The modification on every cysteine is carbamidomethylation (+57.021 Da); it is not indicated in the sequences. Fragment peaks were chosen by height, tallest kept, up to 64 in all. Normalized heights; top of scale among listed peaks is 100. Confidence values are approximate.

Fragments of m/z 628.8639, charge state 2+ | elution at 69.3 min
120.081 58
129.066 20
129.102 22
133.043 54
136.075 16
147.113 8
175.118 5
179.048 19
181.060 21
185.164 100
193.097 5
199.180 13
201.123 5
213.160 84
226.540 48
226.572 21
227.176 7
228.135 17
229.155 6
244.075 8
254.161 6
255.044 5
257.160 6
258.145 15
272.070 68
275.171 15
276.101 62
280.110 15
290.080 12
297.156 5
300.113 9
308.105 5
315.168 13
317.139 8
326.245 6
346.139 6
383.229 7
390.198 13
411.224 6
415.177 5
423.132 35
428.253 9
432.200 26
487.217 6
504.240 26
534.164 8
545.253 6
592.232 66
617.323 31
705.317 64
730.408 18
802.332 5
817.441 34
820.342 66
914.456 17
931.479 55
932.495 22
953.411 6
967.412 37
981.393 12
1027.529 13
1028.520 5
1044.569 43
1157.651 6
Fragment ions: y1 +K (147.11) | y2 +Q (275.17) | y3 +D (390.20) | y4 +N (504.24) | y5 +L (617.32) | y6 +L (730.41) | y7 +S (817.44) | y8 +N (931.48) | y9 +L (1044.57) | y10 +L (1157.65) | b2 +VL (213.16) | b3 +L (326.25) | y1-H2O (129.10) | y2-H2O (257.16) | y2-NH3 (258.15) | y4-NH3 (487.22) | y8-NH3 (914.46) | a2 (185.16) | internal LNS-H2O (297.16) | internal LNS (315.17) | internal LLNS (428.25)
Candidate sequences:
* VLLNSLLNDQK (99%)
Modified residues: none; Molecular formula: C55H97N15O18; Error: -0.3 ppm; Intensity explained: 37%; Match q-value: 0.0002; Neutral mass: 1255.713 Da; Order not fixed by the main ion series: none

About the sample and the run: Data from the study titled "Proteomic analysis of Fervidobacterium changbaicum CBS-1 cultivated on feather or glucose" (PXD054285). The sample material stems from Fervidobacterium changbaicum. Sample conditions: strain: CBS-1; genome: CP026721. Digestion was done with trypsin. The experiment used Orbitrap Exploris 480 as its mass spectrometer.